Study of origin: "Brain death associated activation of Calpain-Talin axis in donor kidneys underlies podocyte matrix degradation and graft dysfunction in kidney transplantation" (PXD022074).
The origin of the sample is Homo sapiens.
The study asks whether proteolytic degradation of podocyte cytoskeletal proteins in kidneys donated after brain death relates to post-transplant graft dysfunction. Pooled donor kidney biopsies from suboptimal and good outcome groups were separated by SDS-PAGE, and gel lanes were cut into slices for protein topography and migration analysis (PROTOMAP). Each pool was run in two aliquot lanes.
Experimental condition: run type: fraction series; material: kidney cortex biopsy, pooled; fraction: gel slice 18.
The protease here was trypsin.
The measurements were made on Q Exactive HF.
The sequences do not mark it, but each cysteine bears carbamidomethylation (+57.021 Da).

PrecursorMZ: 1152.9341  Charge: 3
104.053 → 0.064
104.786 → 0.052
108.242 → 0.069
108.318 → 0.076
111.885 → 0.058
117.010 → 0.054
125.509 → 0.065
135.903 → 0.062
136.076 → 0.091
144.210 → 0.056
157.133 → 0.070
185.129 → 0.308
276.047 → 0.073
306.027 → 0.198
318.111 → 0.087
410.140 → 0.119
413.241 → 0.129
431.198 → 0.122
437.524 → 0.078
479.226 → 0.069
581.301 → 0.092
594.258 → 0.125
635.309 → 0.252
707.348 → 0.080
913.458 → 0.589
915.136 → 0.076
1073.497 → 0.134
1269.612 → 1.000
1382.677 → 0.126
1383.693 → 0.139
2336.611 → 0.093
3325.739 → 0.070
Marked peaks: 913.458 (y8), 1073.497 (y9), 1269.612 (y11), 635.309 (y11(2+)), 1382.677 (y12), 185.129 (b2), 413.241 (b4), 707.348 (b6), 157.133 (a2), 318.111 (internal GEM), 410.140 (internal DMY), 431.198 (internal LGEM), 104.053 (imm. M), 136.076 (imm. Y)
Likeliest peptide: ALIDMYIEGIADLGEMILLLPVCPPEEKDAK (60%)
Observed mass: 3455.780 Da